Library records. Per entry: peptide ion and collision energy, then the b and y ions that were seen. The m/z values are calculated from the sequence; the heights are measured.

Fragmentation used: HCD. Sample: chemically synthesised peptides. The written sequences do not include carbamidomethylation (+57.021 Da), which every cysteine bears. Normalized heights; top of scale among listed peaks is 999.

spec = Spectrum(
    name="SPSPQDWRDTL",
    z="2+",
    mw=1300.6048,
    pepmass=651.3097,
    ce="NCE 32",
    mzs=[132.102, 185.092, 233.150, 272.124, 467.225, 497.235, 504.278, 515.751, 535.239, 559.267, 585.762, 607.794, 612.262, 690.357, 798.342, 805.384, 933.442, 1030.495, 1117.527, 1214.580],
    intensities=[50, 579, 30, 210, 30, 20, 70, 879, 20, 140, 30, 100, 40, 539, 20, 360, 270, 999, 569, 20],
    ann=["y1", "b2", "y2", "b3", "y7²⁺", "b5", "y4", "y8²⁺", "b9²⁺", "y9²⁺", "b10²⁺", "y10²⁺", "b6", "y5", "b7", "y6", "y7", "y8", "y9", "y10"]
)

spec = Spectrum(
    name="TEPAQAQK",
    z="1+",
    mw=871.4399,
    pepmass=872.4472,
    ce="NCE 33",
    mzs=[147.113, 231.098, 275.171, 328.150, 346.208, 399.187, 474.267, 527.246, 545.304, 598.283, 642.357, 726.342, 771.400],
    intensities=[30, 80, 100, 60, 250, 50, 130, 60, 60, 100, 999, 40, 20],
    ann=["y1", "b2", "y2", "b3", "y3", "b4", "y4", "b5", "y5", "b6", "y6", "b7", "y7"]
)

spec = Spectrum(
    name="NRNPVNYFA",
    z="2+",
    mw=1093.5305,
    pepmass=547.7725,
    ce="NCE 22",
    mzs=[237.123, 271.151, 291.161, 348.183, 385.194, 400.187, 429.714, 503.249, 514.230, 581.315, 695.358, 710.351, 824.394, 858.422, 1005.490],
    intensities=[460, 30, 10, 120, 70, 100, 729, 310, 50, 280, 440, 40, 20, 999, 10],
    ann=["y2", "b2", "b5²⁺", "b6²⁺", "b3", "y3", "b7²⁺", "b8²⁺", "y4", "b5", "b6", "y6", "y7", "b7", "b8"]
)

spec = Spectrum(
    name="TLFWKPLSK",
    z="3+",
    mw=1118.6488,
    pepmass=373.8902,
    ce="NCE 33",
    mzs=[147.113, 215.139, 222.644, 234.145, 347.229, 379.732, 444.282, 453.266, 572.377, 758.456, 905.524],
    intensities=[210, 150, 20, 420, 130, 40, 999, 60, 390, 150, 20],
    ann=["y1", "b2", "y4²⁺", "y2", "y3", "y6²⁺", "y4", "y7²⁺", "y5", "y6", "y7"]
)

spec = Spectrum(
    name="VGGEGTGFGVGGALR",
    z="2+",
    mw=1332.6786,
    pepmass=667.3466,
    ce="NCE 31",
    mzs=[157.097, 175.119, 214.119, 288.203, 343.161, 359.240, 400.183, 416.262, 473.283, 496.270, 501.230, 572.352, 589.302, 617.812, 629.373, 705.320, 762.342, 776.441, 833.463, 861.410, 934.510, 991.532, 1120.575, 1177.596, 1234.617],
    intensities=[130, 160, 180, 80, 150, 40, 30, 110, 699, 20, 70, 170, 40, 50, 949, 40, 30, 360, 999, 20, 350, 749, 70, 70, 140],
    ann=["b2", "y1", "b3", "y2", "b4", "y3", "b5", "y4", "y5", "y11²⁺", "b6", "y6", "y13²⁺", "y14²⁺", "y7", "b8", "b9", "y8", "y9", "b10", "y10", "y11", "y12", "y13", "y14"]
)

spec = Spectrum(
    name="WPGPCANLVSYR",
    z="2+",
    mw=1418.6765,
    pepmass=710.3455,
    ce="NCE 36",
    mzs=[175.119, 284.139, 338.182, 341.161, 425.214, 491.742, 524.283, 540.269, 568.779, 617.306, 637.367, 751.410, 783.324, 822.447, 982.477, 1079.530, 1136.552, 1233.604],
    intensities=[210, 80, 90, 130, 370, 10, 370, 599, 80, 579, 280, 480, 30, 659, 549, 899, 999, 539],
    ann=["y1", "b2", "y2", "b3", "y3", "y8²⁺", "y4", "y9²⁺", "y10²⁺", "y11²⁺", "y5", "y6", "b7", "y7", "y8", "y9", "y10", "y11"]
)

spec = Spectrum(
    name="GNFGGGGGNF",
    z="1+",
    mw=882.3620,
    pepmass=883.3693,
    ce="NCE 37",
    mzs=[166.086, 172.072, 280.129, 319.140, 337.151, 376.162, 394.172, 433.183, 451.194, 490.204, 508.215, 547.226, 565.237, 604.247],
    intensities=[110, 999, 200, 310, 10, 220, 20, 210, 30, 130, 30, 160, 30, 30],
    ann=["y1", "b2", "y2", "b3", "y3", "b4", "y4", "b5", "y5", "b6", "y6", "b7", "y7", "b8"]
)

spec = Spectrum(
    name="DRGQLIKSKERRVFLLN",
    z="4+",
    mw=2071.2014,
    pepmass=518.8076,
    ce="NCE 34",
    mzs=[133.061, 246.145, 285.653, 457.215, 459.288, 463.949, 489.955, 570.299, 572.001, 601.032, 609.695, 631.372, 647.390, 656.378, 683.383, 695.420, 751.962],
    intensities=[721, 55, 55, 666, 111, 55, 28, 805, 83, 139, 389, 472, 472, 28, 194, 999, 194],
    ann=["y1", "y2", "b5²⁺", "b4", "y7²⁺", "y11³⁺", "b12³⁺", "b5", "b14³⁺", "y15³⁺", "b15³⁺", "y10²⁺", "b16³⁺", "b11²⁺", "b6", "y11²⁺", "y12²⁺"]
)

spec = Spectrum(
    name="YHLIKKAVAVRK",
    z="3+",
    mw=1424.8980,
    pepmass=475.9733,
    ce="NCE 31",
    mzs=[147.113, 286.698, 301.130, 303.214, 322.216, 386.264, 392.247, 402.282, 414.214, 427.766, 450.311, 473.319, 477.300, 506.853, 527.298, 563.395, 572.388, 631.925, 643.425, 771.520, 783.488, 899.615, 1012.699],
    intensities=[280, 90, 999, 40, 160, 320, 290, 190, 440, 310, 190, 659, 150, 360, 130, 939, 519, 180, 749, 240, 40, 100, 40],
    ann=["y1", "y5²⁺", "b2", "y2", "y6²⁺", "y7²⁺", "b6²⁺", "y3", "b3", "b7²⁺", "y8²⁺", "y4", "b8²⁺", "y9²⁺", "b4", "y10²⁺", "y5", "y11²⁺", "y6", "y7", "b6", "y8", "y9"]
)

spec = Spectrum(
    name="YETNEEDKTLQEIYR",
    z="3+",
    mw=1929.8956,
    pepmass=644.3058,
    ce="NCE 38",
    mzs=[175.119, 293.113, 338.182, 394.161, 451.266, 525.801, 580.309, 583.314, 708.367, 712.357, 769.378, 797.368, 819.902, 821.452, 884.423, 922.499, 1050.594, 1165.621, 1294.664, 1423.706],
    intensities=[433, 500, 333, 33, 400, 100, 533, 100, 833, 33, 67, 166, 166, 766, 33, 999, 333, 300, 200, 100],
    ann=["y1", "b2", "y2", "b3", "y3", "y8²⁺", "y4", "y9²⁺", "y5", "y11²⁺", "y12²⁺", "b13²⁺", "y13²⁺", "y6", "y14²⁺", "y7", "y8", "y9", "y10", "y11"]
)

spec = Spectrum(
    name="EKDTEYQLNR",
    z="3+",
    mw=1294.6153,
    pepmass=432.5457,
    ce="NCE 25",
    mzs=[175.119, 201.627, 258.145, 265.656, 289.162, 347.188, 373.172, 383.666, 402.246, 474.219, 530.305, 583.794, 603.262, 693.368, 766.325, 894.384],
    intensities=[70, 30, 20, 30, 260, 80, 20, 10, 999, 20, 509, 10, 160, 110, 50, 20],
    ann=["y1", "y3²⁺", "b2", "y4²⁺", "y2", "y5²⁺", "b3", "b6²⁺", "y3", "b4", "y4", "y9²⁺", "b5", "y5", "b6", "b7"]
)

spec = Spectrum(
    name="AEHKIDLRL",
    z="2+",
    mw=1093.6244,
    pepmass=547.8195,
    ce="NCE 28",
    mzs=[132.102, 201.087, 288.203, 338.146, 401.287, 447.780, 466.241, 482.272, 512.301, 516.314, 579.325, 629.398, 694.352, 757.493, 894.552],
    intensities=[22, 44, 89, 266, 755, 999, 178, 266, 67, 155, 111, 355, 533, 400, 67],
    ann=["y1", "b2", "y2", "b3", "y3", "y7²⁺", "b4", "b8²⁺", "y8²⁺", "y4", "b5", "y5", "b6", "y6", "y7"]
)

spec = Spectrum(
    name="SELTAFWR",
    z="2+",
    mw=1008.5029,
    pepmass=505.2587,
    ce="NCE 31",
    mzs=[175.119, 217.082, 330.166, 340.679, 361.198, 397.221, 431.214, 508.267, 579.304, 680.352, 793.436, 922.478],
    intensities=[90, 839, 90, 10, 90, 20, 30, 250, 509, 999, 879, 20],
    ann=["y1", "b2", "b3", "y5²⁺", "y2", "y6²⁺", "b4", "y3", "y4", "y5", "y6", "y7"]
)